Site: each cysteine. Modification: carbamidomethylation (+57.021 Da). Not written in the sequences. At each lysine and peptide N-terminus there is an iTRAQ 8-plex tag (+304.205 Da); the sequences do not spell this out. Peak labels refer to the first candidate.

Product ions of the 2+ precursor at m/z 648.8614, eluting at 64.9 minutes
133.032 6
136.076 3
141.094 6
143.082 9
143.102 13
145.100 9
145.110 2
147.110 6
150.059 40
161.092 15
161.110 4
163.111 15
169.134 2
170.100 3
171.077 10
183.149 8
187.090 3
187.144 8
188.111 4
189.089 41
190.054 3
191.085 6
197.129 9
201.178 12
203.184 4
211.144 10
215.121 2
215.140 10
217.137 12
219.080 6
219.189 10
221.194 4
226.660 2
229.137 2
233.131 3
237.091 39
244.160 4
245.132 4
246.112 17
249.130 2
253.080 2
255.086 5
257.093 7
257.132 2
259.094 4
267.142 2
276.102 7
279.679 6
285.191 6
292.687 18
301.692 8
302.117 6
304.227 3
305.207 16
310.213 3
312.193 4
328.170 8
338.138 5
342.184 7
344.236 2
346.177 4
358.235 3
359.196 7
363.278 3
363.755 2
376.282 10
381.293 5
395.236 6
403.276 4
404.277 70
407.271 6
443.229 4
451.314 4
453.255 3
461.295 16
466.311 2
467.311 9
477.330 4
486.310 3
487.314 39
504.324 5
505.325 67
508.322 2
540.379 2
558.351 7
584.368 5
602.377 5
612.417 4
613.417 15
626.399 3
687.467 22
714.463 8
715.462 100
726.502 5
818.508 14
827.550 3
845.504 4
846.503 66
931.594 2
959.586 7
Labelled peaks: y1 +M (150.059); y2 +S (237.091); y3 +T (338.138); b1 +V (404.277); b2 +T (505.325); b3 +P (602.377); b4 +I (715.462); b5 +M (846.503); b6 +I (959.586); y2-H2O (219.080); b2-H2O (487.314); b3-H2O (584.368); a1 (376.282); a2 (477.330); a4 (687.467); a5 (818.508); a6 (931.594); int PI-CO (183.149); int IT-CO (187.144); int IT-H2O (197.129); int PI (211.144); int IT (215.140); int IM-CO (217.137); int IM (245.132); int TPI (312.193); int MIT-H2O (328.170); int PIM (342.184); int MIT (346.177); int TPIM (443.229)
Leading candidate: VTPIMITSM 99%
Elemental formula: C50[13C]7H101N12[15N]O16S2
Theoretical neutral mass: 1295.7136 Da
Precursor mass error: -4.1 ppm
Share of listed intensity explained: 56%
Bonds covered: 8 of 8
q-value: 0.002
Termini: one end was not made by the enzyme
Order not shown by the fragments: none

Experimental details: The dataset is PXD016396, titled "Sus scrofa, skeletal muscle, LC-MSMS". Taxonomy: Sus scrofa domesticus. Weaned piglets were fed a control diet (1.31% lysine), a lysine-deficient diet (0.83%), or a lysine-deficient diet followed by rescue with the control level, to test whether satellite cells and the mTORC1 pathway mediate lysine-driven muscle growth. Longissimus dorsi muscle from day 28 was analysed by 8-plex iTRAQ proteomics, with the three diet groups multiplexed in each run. Recorded for this sample: run type: fraction series; strain: Duroc x Landrace x Large White crossbred; material: longissimus dorsi skeletal muscle; multiplexed diets: control (1.31% lysine), lysine deficiency (0.83% lysine), lysine rescue, pooled reference; fraction: 8. Proteins were cut into peptides with trypsin. The instrument was Orbitrap Fusion, and the fragmentation method was HCD.